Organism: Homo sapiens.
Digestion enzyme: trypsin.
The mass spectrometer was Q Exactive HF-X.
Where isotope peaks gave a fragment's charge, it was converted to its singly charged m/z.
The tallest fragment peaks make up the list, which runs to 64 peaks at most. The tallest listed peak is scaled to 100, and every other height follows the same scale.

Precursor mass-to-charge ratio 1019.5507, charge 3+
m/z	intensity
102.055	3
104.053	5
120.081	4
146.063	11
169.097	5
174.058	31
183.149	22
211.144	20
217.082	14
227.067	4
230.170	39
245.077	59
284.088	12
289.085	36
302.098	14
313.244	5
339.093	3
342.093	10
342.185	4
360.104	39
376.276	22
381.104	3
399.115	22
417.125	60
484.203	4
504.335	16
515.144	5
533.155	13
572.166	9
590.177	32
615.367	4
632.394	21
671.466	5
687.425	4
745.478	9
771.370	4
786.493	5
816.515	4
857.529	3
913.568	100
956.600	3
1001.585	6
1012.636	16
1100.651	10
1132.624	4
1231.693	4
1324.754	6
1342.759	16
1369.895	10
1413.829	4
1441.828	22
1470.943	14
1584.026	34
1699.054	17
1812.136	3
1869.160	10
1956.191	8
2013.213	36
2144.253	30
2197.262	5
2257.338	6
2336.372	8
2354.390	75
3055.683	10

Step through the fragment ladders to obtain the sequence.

The precursor appears at m/z 1019.5507 with charge 3+; its neutral mass is 3055.630 Da.

The y series goes from the C-terminus, and its starting value is water plus a proton (19.018):
y1 376.276: +357.258 = K(+229.16)
y2 504.335: +128.059 = Q
y3 632.394: +128.059 = Q
y4 745.478: +113.084 = L/I
y5 816.515: +71.037 = A
y6 913.568: +97.053 = P
y7 1012.636: +99.068 = V
y8 1369.895: +357.259 = K(+229.16)
y9 1470.943: +101.048 = T
y10 1584.026: +113.083 = L/I
y11 1699.054: +115.028 = D
y12 1812.136: +113.082 = L/I
y13 1869.160: +57.024 = G
y14 1956.191: +87.031 = S
y15 2013.213: +57.022 = G
y16 2144.253: +131.040 = M
y17 2257.338: +113.085 = L/I
y18 2354.390: +97.052 = P
From the last y ion up to MH+: 702.25 = an unassigned stretch

b series, N-terminal end first, starting from the mass of a proton (1.007):
b1 174.058: +173.051 = M with the terminal +42.01
b2 289.085: +115.027 = D
b4 533.155: +244.070 = a gap that fits D + E, or M(+15.99) + P (order open)
b5 590.177: +57.022 = G

Between the cleavages of b 590.177 and y 2354.390, by the precursor mass: 113.08 = L/I

So far the sequence reads [+42.0106]-MD{244.070}GLPLMGSGLDLTK[+229.1629]VPALQQK[+229.1629], with masses in place of the unread parts. L is written for L/I.

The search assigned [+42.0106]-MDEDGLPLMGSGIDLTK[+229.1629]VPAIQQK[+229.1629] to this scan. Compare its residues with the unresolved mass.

244.070 Da is ED, whose residues add up to 244.070.
The whole peptide comes to 3055.634 Da, against 3055.630 measured.

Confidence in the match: 99%
Fragment ions:
m/z 376.276: y1
m/z 504.335: y2
m/z 632.394: y3
m/z 745.478: y4
m/z 816.515: y5
m/z 913.568: y6
m/z 1012.636: y7
m/z 1369.895: y8
m/z 1470.943: y9
m/z 1584.026: y10
m/z 1699.054: y11
m/z 1812.136: y12
m/z 1869.160: y13
m/z 1956.191: y14
m/z 2013.213: y15
m/z 2144.253: y16
m/z 2257.338: y17
m/z 2354.390: y18
m/z 174.058: b1
m/z 289.085: b2
m/z 533.155: b4
m/z 590.177: b5
m/z 615.367: y3-NH3
m/z 2336.372: y18-H2O
m/z 515.144: b4-H2O
m/z 572.166: b5-H2O
m/z 146.063: a1
m/z 169.097: int PA
m/z 183.149: int LP-CO
m/z 211.144: int LP
m/z 217.082: int DE-CO
m/z 227.067: int DE-H2O
m/z 245.077: int DE
m/z 284.088: int EDG-H2O
m/z 302.098: int EDG
m/z 342.093: int DED-H2O
m/z 342.185: int PLM
m/z 360.104: int DED
m/z 417.125: int DEDG
m/z 671.466: int LTK[+229.1629]V
m/z 687.425: int DLTK[+229.1629]
m/z 102.055: imm(E)
m/z 104.053: imm(M)
m/z 230.170: whole tag